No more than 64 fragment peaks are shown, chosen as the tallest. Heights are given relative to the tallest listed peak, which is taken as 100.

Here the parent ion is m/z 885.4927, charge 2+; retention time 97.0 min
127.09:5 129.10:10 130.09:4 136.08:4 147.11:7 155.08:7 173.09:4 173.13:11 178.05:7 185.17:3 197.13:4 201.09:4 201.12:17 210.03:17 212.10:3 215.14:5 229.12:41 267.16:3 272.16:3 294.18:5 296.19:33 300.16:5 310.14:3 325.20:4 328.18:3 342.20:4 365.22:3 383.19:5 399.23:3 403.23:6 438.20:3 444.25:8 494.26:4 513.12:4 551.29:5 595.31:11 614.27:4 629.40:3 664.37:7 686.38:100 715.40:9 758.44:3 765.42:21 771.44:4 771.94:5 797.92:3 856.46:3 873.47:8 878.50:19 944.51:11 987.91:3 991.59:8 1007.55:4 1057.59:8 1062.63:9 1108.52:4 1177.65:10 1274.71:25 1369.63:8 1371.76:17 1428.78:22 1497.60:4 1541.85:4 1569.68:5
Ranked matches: {"VELGPPDAILGITEAFK": "firm"}
Precursor mass error: +5.5 ppm
Share of listed intensity explained: 65%
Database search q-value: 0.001
Measured neutral mass: 1768.971 Da
Cleavage: one end was not made by the enzyme
Order not fixed by the main ion series: V1-E2, G11-I12
Peak identities: {"127.09": "internal-GP-CO", "129.10": "y1-H2O", "130.09": "y1-NH3", "147.11": "y1", "155.08": "internal-GP", "173.09": "internal-EA-CO", "197.13": "internal-IT-H2O", "201.09": "internal-EA", "201.12": "a2", "215.14": "internal-IT", "229.12": "b2", "272.16": "internal-GIT", "294.18": "y2", "300.16": "internal-ELG", "310.14": "internal-PPD", "342.20": "b3", "365.22": "y3", "399.23": "b4", "494.26": "y4", "595.31": "y5", "686.38": "y13++", "765.42": "y7", "771.44": "y15++", "771.94": "y15++ M+1", "878.50": "y8", "991.59": "y9", "1062.63": "y10", "1177.65": "y11", "1274.71": "y12", "1371.76": "y13", "1428.78": "y14"}

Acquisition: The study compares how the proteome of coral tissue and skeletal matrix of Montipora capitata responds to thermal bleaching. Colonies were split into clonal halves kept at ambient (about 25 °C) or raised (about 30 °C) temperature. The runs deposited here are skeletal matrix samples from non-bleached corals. Conditions of this sample: organism: Montipora capitata; material: skeletal matrix; treatment: non-bleached. Peptides were generated by digestion with trypsin. Setup: Q Exactive, HCD.